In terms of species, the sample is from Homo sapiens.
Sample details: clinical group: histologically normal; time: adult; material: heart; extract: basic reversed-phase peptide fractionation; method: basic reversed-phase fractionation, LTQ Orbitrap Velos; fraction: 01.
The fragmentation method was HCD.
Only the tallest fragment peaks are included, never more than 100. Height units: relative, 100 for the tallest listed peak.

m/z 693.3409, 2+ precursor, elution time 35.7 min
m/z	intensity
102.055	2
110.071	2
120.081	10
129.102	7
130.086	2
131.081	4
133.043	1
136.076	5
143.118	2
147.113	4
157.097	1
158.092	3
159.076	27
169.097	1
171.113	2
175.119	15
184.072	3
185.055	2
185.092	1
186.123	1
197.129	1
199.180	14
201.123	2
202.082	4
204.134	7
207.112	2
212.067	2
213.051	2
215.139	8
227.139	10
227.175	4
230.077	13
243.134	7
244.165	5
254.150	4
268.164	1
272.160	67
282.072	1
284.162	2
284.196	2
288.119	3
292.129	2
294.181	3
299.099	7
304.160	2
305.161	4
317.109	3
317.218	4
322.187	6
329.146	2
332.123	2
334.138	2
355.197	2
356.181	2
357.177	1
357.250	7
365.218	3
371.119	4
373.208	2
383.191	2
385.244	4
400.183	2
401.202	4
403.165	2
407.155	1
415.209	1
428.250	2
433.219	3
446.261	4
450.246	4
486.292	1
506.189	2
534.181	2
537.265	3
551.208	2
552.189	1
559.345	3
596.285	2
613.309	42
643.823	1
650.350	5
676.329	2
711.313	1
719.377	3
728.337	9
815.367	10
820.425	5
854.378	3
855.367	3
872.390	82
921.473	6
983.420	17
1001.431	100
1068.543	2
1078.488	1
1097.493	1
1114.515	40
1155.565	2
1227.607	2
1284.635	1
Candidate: TGLIEGSDYQFR, near certain, 99%
Calculated mass: 1384.6623 Da
Error: +3.6 ppm
Matched intensity: 75%
Backbone bonds with an ion: 10 of 11
Protein: Titin (TTN, Q8WZ42)
Measured neutral mass: 1384.667 Da
Annotated peaks: 1001.431 y8 | 872.390 y7 | 272.160 b3 | 613.309 y4 | 1114.515 y9 | 159.076 b2 | 983.420 y8-H2O | 175.119 y1 | 199.180 internal LI-CO | 120.081 imm(F) | 815.367 y6 | 728.337 y5 | 215.139 internal IE-CO | 243.134 internal IE | 357.250 a4 | 322.187 y2 | 136.076 imm(Y) | 244.165 a3 | 450.246 y3 | 254.150 b3-H2O | 131.081 a2 | 305.161 y2-NH3 | 227.175 internal LI | 385.244 b4 | 854.378 y7-H2O | 158.092 y1-NH3 | 433.219 y3-NH3 | 855.367 y7-NH3 | 143.118 internal GL-CO | 171.113 internal GL | 1227.607 y10 | 292.129 internal YQ | 596.285 y4-NH3 | 102.055 imm(E) | 284.196 internal GLI | 711.313 y5-NH3 | 1097.493 y9-NH3 | 407.155 internal DYQ